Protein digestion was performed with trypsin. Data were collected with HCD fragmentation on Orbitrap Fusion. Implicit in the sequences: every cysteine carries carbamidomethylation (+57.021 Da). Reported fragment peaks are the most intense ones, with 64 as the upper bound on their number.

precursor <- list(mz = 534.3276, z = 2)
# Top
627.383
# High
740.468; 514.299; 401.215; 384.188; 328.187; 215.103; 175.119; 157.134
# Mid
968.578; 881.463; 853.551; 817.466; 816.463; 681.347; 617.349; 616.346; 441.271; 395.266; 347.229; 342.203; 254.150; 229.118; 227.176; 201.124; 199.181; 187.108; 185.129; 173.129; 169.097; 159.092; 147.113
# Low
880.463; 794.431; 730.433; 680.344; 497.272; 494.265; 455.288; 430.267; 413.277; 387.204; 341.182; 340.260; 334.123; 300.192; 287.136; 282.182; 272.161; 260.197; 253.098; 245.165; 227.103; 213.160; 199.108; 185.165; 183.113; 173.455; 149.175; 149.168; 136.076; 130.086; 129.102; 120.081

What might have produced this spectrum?
VDLIIIPER - confident

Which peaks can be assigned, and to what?
175.119 y1, 187.108 a2, 199.108 internal PE-CO, 199.181 internal LI-CO, 201.124 internal DL-CO, 215.103 b2, 227.103 internal PE, 227.176 internal LI, 229.118 internal DL, 287.136 y2-NH3, 300.192 a3, 328.187 b3, 340.260 internal LII, 342.203 internal DLI, 384.188 y3-NH3, 401.215 y3, 413.277 a4, 441.271 b4, 455.288 internal DLII, 497.272 y4-NH3, 514.299 y4, 627.383 y5, 740.468 y6, 853.551 y7, 968.578 y8
Further peaks fit a co-eluting peptide: ALSLWM[+15.9949]SIK [z=2] - 147.113 y1, 185.129 b2, 260.197 y2, 272.161 b3, 347.229 y3, 494.265 y4, 680.344 y5, 880.463 y7